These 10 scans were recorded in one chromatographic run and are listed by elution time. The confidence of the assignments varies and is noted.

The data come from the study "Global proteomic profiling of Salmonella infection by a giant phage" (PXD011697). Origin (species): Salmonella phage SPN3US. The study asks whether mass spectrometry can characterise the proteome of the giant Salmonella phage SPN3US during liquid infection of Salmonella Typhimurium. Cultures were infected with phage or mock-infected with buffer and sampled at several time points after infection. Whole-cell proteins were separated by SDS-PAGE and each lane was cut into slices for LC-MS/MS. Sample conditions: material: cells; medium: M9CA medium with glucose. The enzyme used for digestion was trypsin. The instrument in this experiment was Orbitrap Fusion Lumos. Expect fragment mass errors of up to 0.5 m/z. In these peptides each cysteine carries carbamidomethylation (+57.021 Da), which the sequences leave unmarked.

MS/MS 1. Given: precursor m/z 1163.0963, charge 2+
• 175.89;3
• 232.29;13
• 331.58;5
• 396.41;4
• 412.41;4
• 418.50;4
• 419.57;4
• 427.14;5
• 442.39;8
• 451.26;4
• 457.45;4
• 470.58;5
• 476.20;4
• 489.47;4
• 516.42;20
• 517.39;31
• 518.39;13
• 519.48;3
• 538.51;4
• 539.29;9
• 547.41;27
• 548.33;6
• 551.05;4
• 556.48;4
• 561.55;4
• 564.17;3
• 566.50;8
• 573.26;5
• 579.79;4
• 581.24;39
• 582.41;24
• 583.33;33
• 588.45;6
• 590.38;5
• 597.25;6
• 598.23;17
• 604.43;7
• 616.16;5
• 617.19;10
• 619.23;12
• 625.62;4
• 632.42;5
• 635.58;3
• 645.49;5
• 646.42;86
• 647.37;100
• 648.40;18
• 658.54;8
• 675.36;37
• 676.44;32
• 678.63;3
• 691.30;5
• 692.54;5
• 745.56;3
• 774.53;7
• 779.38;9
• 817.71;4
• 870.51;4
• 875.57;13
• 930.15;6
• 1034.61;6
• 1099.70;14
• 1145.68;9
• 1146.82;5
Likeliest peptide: unassigned

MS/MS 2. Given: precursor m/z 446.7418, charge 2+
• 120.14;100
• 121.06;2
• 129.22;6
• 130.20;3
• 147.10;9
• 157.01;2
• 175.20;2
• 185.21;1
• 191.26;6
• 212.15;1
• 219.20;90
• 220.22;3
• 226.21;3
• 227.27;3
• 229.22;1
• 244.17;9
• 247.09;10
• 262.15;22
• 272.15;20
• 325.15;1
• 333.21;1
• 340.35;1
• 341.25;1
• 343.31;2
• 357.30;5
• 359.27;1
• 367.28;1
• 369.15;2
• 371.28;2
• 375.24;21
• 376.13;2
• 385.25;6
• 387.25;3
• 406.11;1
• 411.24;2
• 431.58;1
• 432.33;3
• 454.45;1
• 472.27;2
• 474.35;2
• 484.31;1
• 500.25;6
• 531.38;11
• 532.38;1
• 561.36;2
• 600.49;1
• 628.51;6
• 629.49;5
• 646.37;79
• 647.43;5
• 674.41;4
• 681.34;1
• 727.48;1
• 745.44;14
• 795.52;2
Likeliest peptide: FVQELEK
How sure: about even, 60%
Runners-up: none of these [about even, 40%]
Peak identities:
129.22 y1-H2O
147.10 y1
219.20 a2
247.09 b2
357.30 b3-H2O
375.24 b3
376.13 b3 isotope
500.25 y4-H2O
646.37 y5
647.43 y5 isotope
745.44 y6

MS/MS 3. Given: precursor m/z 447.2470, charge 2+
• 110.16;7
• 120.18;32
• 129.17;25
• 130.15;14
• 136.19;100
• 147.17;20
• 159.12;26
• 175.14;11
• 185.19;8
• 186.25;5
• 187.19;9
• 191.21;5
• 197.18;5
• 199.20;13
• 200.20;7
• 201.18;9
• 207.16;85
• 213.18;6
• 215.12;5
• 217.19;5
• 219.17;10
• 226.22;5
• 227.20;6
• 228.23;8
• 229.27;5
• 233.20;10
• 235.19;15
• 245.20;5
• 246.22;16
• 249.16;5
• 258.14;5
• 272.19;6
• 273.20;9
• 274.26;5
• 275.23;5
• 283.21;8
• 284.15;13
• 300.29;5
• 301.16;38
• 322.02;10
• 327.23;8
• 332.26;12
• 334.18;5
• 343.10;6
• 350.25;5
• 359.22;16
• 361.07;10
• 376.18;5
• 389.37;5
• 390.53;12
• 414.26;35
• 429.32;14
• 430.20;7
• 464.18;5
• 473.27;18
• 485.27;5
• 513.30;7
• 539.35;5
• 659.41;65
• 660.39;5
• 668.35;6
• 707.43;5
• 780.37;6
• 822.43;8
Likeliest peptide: AYWNLVK
How sure: almost certain, 98%
Share of listed intensity explained: 48%
Bond coverage: 6 of 6
Peak identities:
129.17 y1-H2O
136.19 immonium Y
147.17 y1
159.12 immonium W
207.16 a2
217.19 b2-H2O
228.23 y2-H2O
235.19 b2
246.22 y2
359.22 y3
473.27 y4
659.41 y5
660.39 y5 isotope
822.43 y6

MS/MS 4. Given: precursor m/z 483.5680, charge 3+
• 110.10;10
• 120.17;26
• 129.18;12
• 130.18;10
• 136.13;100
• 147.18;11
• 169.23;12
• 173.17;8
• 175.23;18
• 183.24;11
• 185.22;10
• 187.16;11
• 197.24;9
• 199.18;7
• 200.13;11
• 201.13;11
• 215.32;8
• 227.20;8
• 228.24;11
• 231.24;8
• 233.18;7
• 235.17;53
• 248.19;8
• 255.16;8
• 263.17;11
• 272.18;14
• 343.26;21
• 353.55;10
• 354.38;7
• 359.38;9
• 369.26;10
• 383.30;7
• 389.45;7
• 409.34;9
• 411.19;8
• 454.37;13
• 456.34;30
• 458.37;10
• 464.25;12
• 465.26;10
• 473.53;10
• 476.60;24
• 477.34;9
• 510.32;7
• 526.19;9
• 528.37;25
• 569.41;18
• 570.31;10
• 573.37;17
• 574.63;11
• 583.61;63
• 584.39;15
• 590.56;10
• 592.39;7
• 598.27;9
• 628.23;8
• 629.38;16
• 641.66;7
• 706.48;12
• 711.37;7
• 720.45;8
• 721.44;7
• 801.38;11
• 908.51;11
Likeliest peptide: no peptide assigned

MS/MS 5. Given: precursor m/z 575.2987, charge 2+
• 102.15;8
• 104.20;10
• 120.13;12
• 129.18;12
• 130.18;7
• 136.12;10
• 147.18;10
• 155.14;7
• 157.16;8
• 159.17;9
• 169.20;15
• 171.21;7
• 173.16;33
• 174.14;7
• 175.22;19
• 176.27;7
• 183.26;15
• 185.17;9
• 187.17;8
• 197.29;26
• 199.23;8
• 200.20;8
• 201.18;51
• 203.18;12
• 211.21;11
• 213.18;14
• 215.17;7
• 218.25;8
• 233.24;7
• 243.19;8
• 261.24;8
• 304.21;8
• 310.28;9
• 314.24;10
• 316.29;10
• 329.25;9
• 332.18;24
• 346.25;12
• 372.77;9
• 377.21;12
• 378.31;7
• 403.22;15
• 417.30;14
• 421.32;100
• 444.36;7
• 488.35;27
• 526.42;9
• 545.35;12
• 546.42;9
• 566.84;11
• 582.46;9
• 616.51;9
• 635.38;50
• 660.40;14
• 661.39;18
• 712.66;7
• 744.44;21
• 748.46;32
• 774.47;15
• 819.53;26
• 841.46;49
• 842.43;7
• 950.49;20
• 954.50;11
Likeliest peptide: no confident match

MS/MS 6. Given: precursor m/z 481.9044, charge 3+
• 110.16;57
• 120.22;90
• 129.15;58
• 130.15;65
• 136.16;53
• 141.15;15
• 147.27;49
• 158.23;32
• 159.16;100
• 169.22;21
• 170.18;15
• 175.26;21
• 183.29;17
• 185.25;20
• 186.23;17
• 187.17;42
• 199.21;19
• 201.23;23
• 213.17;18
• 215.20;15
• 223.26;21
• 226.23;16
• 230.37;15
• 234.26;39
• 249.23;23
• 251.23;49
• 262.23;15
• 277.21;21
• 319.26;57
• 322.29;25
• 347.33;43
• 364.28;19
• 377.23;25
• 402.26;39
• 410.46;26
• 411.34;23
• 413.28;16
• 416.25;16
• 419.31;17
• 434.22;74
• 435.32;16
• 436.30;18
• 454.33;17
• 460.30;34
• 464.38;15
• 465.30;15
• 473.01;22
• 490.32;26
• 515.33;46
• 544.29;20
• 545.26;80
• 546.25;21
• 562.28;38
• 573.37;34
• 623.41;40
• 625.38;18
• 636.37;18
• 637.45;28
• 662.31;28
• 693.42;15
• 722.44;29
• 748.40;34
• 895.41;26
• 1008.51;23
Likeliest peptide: NALHLFWQDGDK
How sure: almost certain, 99%
Share of listed intensity explained: 39%
Bond coverage: 9 of 11
Peak identities:
110.16 immonium H
120.22 immonium F
129.15 y1-H2O
147.27 y1
158.23 a2
159.16 immonium W
262.23 y2
319.26 y3
416.25 y4-H2O
419.31 b4-NH3
434.22 y4
435.32 y4 isotope
436.30 b4
544.29 y5-H2O
562.28 y5
573.37 y9(2+)
748.40 y6
895.41 y7
1008.51 y8

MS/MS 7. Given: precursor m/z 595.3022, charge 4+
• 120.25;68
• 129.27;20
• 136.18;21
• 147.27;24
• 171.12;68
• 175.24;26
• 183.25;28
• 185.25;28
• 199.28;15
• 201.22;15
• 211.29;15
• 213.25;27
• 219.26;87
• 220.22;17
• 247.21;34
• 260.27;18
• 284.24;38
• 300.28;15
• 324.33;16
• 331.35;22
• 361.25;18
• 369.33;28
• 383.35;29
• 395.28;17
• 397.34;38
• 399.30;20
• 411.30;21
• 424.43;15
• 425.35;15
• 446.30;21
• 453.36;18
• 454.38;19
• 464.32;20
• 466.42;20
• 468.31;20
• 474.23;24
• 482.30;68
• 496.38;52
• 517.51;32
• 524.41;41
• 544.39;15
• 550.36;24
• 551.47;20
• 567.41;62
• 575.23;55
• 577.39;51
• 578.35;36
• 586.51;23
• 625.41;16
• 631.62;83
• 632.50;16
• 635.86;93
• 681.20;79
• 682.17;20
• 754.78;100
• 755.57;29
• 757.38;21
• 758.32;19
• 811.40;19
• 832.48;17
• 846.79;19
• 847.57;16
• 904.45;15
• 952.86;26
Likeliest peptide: unidentified

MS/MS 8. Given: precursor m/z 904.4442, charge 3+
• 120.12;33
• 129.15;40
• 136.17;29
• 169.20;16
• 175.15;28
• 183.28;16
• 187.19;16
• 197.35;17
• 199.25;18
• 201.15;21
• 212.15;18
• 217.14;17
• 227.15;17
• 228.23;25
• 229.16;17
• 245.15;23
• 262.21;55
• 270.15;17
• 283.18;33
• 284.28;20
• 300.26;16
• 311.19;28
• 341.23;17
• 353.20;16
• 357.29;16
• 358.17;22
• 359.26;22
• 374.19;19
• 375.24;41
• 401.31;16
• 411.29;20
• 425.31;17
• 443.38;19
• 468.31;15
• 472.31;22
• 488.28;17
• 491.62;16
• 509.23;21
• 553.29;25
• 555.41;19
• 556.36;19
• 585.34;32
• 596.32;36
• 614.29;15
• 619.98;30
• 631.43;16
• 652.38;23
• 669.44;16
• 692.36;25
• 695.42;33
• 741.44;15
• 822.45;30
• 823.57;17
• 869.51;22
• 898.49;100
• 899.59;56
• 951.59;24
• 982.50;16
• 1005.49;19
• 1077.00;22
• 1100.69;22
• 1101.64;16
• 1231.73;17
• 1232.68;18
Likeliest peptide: not identified

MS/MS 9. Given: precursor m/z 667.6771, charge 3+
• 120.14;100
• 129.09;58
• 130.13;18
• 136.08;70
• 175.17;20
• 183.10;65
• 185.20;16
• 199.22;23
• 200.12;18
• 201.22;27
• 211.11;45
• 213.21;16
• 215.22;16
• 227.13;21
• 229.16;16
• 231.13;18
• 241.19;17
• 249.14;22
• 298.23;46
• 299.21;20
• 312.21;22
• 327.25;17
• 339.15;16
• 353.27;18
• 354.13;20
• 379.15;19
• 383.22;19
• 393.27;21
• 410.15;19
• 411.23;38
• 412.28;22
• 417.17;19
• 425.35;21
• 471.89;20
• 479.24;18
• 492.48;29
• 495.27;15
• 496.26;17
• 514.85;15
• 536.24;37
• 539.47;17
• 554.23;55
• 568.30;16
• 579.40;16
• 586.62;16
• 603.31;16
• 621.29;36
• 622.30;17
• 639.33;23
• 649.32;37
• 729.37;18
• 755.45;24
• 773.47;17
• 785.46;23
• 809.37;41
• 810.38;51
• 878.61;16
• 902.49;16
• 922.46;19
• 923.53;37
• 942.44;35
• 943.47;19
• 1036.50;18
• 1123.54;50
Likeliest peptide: not identified

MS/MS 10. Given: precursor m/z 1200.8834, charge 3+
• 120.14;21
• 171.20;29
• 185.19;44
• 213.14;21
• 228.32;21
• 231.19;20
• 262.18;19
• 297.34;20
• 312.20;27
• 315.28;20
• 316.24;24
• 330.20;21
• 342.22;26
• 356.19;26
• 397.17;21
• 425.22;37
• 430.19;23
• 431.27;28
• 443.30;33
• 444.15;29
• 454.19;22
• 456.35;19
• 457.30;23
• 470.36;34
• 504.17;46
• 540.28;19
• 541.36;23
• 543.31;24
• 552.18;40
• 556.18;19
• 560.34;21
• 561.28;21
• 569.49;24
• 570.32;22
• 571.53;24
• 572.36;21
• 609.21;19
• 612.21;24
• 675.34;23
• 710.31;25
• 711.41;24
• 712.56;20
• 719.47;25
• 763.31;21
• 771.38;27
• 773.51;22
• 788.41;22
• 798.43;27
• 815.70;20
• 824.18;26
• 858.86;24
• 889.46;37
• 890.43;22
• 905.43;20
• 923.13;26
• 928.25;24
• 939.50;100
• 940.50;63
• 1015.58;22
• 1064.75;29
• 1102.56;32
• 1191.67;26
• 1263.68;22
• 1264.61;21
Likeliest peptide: unassigned